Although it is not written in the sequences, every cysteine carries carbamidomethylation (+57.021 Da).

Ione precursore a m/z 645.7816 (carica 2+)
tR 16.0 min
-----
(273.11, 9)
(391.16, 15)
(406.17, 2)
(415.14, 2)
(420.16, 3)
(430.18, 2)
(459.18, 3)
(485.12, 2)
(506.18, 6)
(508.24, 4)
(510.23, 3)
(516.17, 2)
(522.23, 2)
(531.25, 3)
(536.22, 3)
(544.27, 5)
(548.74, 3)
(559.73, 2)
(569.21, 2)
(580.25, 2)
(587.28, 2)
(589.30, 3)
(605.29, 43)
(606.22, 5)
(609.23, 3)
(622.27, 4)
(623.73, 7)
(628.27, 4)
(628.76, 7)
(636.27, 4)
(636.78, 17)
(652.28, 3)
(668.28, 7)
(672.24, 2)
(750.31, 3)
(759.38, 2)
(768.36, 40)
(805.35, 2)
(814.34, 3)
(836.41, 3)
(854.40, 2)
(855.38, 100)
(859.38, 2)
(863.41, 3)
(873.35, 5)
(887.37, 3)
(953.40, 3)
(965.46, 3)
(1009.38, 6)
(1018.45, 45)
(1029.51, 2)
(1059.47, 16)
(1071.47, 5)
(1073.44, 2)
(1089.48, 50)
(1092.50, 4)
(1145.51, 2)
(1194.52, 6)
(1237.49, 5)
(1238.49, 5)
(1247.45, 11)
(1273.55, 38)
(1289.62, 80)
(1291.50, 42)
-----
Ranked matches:
- SNAYSYPTMEK, 0.99
Chemical formula: C56H83N13O20S
Monoisotopic mass: 1289.5598 Da
Intensity explained: 49%
Bond coverage: 6 of 10
Organism: Periconia digitata
Neutral mass: 1289.549 Da
Peaks accounted for:
b3	273.11
int. PTME	459.18
b5-NH3	506.18
y4	508.24
y5-H2O	587.28
y5	605.29
p-H2O^2	636.78
b6-H2O	668.28
y6	768.36
y7	855.38
y8	1018.45
y9-H2O	1071.47
y9	1089.48

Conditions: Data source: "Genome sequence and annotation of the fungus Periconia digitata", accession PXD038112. The sample derives from Periconia digitata. Sample conditions: strain: Y3 (CNCM I-4278); material: mycelium. The digestion used trypsin. Acquired on timsTOF Pro.